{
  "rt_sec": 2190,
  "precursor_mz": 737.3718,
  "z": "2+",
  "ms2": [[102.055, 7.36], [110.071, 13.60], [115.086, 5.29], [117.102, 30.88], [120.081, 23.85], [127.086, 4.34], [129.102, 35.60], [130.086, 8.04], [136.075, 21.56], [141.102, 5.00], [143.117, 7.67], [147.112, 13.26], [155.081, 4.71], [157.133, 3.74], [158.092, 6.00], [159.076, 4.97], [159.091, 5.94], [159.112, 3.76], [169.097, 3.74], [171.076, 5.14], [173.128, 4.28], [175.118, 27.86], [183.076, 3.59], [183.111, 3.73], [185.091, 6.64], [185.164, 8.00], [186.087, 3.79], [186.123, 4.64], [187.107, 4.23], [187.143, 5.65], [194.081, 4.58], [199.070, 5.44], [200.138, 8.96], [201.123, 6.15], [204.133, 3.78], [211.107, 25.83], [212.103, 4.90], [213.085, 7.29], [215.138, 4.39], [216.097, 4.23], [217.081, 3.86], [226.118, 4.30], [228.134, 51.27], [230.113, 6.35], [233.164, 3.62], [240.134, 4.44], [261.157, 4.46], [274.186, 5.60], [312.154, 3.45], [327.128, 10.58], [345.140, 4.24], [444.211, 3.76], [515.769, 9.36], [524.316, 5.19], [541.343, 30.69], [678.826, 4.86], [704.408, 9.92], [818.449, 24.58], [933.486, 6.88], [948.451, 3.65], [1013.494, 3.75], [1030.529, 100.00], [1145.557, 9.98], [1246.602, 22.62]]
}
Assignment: VQTDPDNYPGIVR, 99%
Modified residues: none; Calculated monoisotopic mass: 1472.7260 Da; Precursor error: +2.1 ppm; Matched intensity: 62%; Bonds covered: 8 of 12; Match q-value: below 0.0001; Source protein: Uncharacterized protein (PHATRDRAFT_11866, B7FWP6); Residues: 36-48; Precursor neutral mass: 1472.729 Da; Order not shown by the fragments: V1-Q2, P5-D6, P9-I11
Peaks accounted for: 127.086 = int. PG-CO; 136.075 = Y immonium; 155.081 = int. PG; 158.092 = y1-NH3; 175.118 = y1; 185.091 = int. DP-CO; 199.070 = int. TD-H2O; 200.138 = a2; 211.107 = b2-NH3; 212.103 = int. QT-H2O; 213.085 = int. DP; 217.081 = int. TD; 228.134 = b2; 230.113 = int. QT; 274.186 = y2; 312.154 = b3-NH3; 327.128 = int. PDN; 345.140 = int. QTD; 444.211 = b4; 515.769 = y9++; 524.316 = y5-NH3; 541.343 = y5; 678.826 = y12-H2O++; 704.408 = y6; 818.449 = y7; 1013.494 = y9-NH3; 1030.529 = y9; 1145.557 = y10; 1246.602 = y11

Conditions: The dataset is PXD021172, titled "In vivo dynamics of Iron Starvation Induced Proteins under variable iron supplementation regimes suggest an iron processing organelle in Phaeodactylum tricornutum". Sample from Phaeodactylum tricornutum. The sample: material: cells. The sample was digested using trypsin. Note that the instrument was Q Exactive Plus.